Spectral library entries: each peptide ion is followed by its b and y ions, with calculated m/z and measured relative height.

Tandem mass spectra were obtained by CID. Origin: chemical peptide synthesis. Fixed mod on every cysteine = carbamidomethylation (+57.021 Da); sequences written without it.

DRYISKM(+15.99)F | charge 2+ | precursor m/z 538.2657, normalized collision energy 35
272.135 2 b2+
313.122 24 y2+
435.199 2 b3+
441.217 4 y3+
455.726 16 b7++
480.752 62 y7++
528.249 13 y4+
548.283 16 b4+
635.315 9 b5+
763.410 100 b6+
804.396 2 y6+

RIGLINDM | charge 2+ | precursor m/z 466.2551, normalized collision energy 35
150.058 21 y1+
265.085 41 y2+
270.192 9 b2+
277.195 2 b5++
327.214 6 b3+
334.216 3 b6++
379.128 51 y3+
391.730 58 b7++
440.298 64 b4+
492.212 31 y4+
553.382 100 b5+
605.296 3 y5+
662.318 7 y6+
667.425 57 b6+
782.452 74 b7+

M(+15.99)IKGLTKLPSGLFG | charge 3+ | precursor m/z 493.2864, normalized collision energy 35
223.108 16 y2+
394.739 2 b7++
409.742 2 y8++
451.281 5 b8++
543.323 1 b10++
571.834 3 b11++
577.298 2 y6+
628.376 100 b12++
701.910 24 b13++

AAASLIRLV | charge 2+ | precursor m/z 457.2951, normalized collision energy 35
143.081 5 b2+
214.119 8 b3+
231.170 12 y2+
301.151 8 b4+
307.223 1 y5++
342.214 12 b7++
350.739 2 y6++
386.258 23 y7++
387.271 38 y3+
398.756 14 b8++
414.235 41 b5+
421.777 2 y8++
500.355 100 y4+
527.319 16 b6+
613.440 23 y5+
683.420 25 b7+
700.472 26 y6+
771.509 22 y7+
796.504 17 b8+

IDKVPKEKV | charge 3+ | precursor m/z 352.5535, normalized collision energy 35
229.118 4 b2+
300.689 4 y5++
341.218 4 b6++
405.740 3 b7++
414.271 32 y7++
456.282 2 b4+
469.787 11 b8++
471.785 100 y8++
600.372 11 y5+
699.440 3 y6+

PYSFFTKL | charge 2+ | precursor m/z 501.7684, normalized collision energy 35
260.197 8 y2+
261.123 34 b2+
348.155 11 b3+
361.245 7 y3+
371.710 7 y6++
436.221 13 b7++
508.313 7 y4+
642.292 7 b5+
655.381 14 y5+
742.413 100 y6+
743.340 51 b6+
871.435 11 b7+
905.477 19 y7+

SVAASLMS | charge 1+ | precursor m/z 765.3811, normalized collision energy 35
237.090 2 y2+
329.182 3 b4+
416.214 8 b5+
437.206 5 y4+
508.244 6 y5+
529.298 66 b6+
579.281 22 y6+
660.339 100 b7+
678.349 3 y7+

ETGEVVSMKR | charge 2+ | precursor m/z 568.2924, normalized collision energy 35
175.119 15 y1+
360.215 15 y6++
417.162 8 b4+
434.254 15 y3+
453.247 46 y8++
481.237 8 b9++
503.771 77 y9++
516.230 15 b5+
521.286 85 y4+
620.355 100 y5+
719.423 69 y6+
905.487 23 y8+
961.466 15 b9+

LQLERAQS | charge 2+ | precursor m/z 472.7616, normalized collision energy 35
234.108 2 y2+
242.150 51 b2+
305.146 1 y3+
355.234 11 b3+
356.211 3 b6++
416.220 7 y7++
420.240 59 b7++
461.247 6 y4+
484.277 2 b4+
590.289 21 y5+
640.378 4 b5+
703.373 100 y6+
711.415 6 b6+
831.432 1 y7+
839.473 2 b7+

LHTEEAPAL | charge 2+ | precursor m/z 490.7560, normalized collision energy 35
203.139 3 y2+
251.150 1 b2+
300.192 73 y3+
371.229 11 y4+
389.690 27 b7++
425.209 48 b8++
610.283 12 b5+
681.320 100 b6+
730.362 1 y7+
778.373 3 b7+
849.410 46 b8+

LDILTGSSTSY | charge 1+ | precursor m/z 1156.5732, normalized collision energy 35
342.202 3 b3+
370.161 1 y3+
455.286 4 b4+
457.193 3 y4+
544.225 3 y5+
556.334 18 b5+
601.246 21 y6+
613.356 18 b6+
700.388 56 b7+
702.294 90 y7+
787.420 47 b8+
815.378 43 y8+
888.467 50 b9+
928.462 16 y9+
975.499 100 b10+

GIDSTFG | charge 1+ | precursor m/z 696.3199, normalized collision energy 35
223.108 2 y2+
286.140 5 b3+
324.155 11 y3+
373.172 4 b4+
411.187 6 y4+
474.219 49 b5+
526.214 7 y5+
621.288 100 b6+

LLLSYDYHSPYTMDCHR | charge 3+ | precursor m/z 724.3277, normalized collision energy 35
227.175 5 b2+
340.259 2 b3+
410.165 2 y6++
427.292 1 b4+
472.209 3 y3+
540.224 3 y8++
583.740 3 y9++
587.235 2 y4+
590.355 2 b5+
652.269 3 y10++
676.830 2 b11++
705.382 3 b6+
718.276 2 y5+
733.801 5 y11++
791.314 5 y12++
819.324 2 y6+
850.387 1 b14++
872.846 17 y13++
916.362 47 y14++
972.904 100 y15++
1005.504 2 b8+
1029.446 4 y16++
1079.440 3 y8+
1092.536 1 b9+